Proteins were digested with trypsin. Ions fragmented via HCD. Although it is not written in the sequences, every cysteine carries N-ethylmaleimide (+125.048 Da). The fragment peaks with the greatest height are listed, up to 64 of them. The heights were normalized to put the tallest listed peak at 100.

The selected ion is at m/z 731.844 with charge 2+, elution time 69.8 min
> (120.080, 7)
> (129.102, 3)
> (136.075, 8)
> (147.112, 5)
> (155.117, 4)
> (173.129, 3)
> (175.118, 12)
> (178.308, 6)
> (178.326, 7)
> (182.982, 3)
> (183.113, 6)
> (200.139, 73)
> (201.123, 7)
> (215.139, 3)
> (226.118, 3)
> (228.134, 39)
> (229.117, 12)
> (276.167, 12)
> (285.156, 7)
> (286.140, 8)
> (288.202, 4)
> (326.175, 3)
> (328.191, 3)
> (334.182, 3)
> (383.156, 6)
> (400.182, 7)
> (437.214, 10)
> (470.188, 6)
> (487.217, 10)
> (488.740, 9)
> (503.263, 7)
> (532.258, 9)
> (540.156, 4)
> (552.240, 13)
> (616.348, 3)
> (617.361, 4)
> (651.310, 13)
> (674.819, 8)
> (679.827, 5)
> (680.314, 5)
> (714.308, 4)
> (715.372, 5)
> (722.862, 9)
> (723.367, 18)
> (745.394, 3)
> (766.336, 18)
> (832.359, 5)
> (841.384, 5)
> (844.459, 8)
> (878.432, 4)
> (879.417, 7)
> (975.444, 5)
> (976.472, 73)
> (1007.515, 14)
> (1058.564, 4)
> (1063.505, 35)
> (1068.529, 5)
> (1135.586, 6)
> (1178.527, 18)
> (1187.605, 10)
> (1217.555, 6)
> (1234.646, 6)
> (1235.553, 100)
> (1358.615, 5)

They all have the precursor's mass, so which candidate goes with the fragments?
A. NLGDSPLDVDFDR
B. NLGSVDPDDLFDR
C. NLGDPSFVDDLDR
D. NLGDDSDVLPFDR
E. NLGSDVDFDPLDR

Option A. b and y ions matched: 17 for A, 7 for B, 10 for C, 10 for D and 9 for E.

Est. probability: 99%
Peak annotations: {"120.080": "imm. F", "175.118": "y1", "200.139": "a2", "201.123": "LD-CO internal", "228.134": "b2", "229.117": "LD internal", "285.156": "b3", "286.140": "LGD internal", "383.156": "b4-NH3", "400.182": "b4", "437.214": "y3", "470.188": "b5-NH3", "487.217": "b5", "488.740": "y8^2+", "532.258": "y9^2+", "552.240": "y4", "651.310": "y5", "674.819": "y12^2+", "766.336": "y6", "879.417": "y7", "976.472": "y8", "1063.505": "y9", "1178.527": "y10", "1235.553": "y11"}